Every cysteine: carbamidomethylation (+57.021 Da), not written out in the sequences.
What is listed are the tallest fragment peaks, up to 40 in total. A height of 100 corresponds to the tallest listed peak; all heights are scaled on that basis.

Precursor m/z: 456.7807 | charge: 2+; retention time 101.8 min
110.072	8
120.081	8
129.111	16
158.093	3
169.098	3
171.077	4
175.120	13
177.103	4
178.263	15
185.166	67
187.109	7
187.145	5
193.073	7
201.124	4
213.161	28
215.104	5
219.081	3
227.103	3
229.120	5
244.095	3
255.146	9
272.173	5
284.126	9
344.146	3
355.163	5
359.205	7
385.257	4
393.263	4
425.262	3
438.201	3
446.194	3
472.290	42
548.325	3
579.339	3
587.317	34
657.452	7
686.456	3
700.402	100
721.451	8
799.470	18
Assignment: IVLDLSPR, 0.99
Modifications: none | Elemental formula: C41H73N11O12 | Calculated monoisotopic mass: 911.5440 Da | Share of listed intensity explained: 69% | Bond coverage: 7 of 7 | Residues whose order the peaks leave open: none
Ions assigned: {"158.093": "y1-NH3", "175.120": "y1", "185.166": "a2", "201.124": "int(LS)", "213.161": "b2", "229.120": "int(LD)", "255.146": "y2-NH3", "272.173": "y2", "359.205": "y3", "472.290": "y4", "587.317": "y5", "700.402": "y6", "799.470": "y7"}

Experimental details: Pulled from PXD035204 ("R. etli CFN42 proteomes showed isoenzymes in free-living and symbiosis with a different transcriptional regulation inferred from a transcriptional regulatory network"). The sample material stems from Rhizobium etli CFN 42. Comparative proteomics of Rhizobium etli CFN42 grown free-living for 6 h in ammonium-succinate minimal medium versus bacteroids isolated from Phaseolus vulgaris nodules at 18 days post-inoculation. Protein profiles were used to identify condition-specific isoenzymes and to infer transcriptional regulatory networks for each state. The sample: strain: CFN42; material: bacteroids from root nodules; setting: symbiosis with Phaseolus vulgaris; time: 18 days post-inoculation. The digestion used trypsin. Precursors were fragmented using HCD; instrument: LTQ.